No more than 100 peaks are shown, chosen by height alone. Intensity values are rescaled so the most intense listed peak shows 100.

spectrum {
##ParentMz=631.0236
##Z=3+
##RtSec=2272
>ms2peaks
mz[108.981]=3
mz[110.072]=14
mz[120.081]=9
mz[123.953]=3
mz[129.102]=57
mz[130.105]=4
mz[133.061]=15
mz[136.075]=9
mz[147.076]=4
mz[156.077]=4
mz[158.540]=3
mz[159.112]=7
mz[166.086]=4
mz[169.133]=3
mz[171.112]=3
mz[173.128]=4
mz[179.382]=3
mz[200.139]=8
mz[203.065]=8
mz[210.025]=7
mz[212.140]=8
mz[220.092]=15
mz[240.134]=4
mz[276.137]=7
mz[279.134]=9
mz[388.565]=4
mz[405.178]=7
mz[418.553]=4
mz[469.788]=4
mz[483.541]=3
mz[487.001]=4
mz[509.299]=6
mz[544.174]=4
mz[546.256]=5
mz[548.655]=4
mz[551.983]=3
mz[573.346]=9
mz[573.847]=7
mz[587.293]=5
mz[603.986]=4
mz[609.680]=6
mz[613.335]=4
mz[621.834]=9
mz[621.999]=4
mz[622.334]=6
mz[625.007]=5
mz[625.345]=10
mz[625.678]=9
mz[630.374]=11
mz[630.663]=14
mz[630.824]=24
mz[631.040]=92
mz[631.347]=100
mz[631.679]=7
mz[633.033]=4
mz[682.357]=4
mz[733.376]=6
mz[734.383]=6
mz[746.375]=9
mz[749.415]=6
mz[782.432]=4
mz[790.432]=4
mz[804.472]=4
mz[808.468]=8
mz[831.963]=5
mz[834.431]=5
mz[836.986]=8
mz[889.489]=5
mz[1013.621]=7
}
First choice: M(ox)KEILDKKVEKVTISN - 0.99
Modified residues: oxidation on M1
Precursor mass error: -0.3 ppm
Explained intensity: 19%
Bonds covered: 8 of 15
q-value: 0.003
Precursor neutral mass: 1890.049 Da
Matched peaks:
ion	m/z
y1	133.061
y2-NH3	203.065
b2-CH4SO	212.140
y2	220.092
b2	276.137
b3	405.178
y9²⁺	509.299
y10²⁺	573.346
y10²⁺ isotope	573.847
b5-H2O	613.335
precursor-NH3³⁺	625.345
precursor-NH3³⁺ isotope	625.678
b6	746.375
y7	790.432
y14²⁺	808.468
y8	889.489

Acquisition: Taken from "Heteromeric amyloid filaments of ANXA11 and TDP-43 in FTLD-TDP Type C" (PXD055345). Sample: Homo sapiens. The sample: material: prefrontal cortex, sarkosyl-insoluble filament extract; clinical group: FTLD-TDP type C; extract: sarkosyl-insoluble, chymotrypsin digest; fraction: 4. Proteins were cut into peptides with chymotrypsin. Which instrument and fragmentation? Q Exactive Plus and HCD.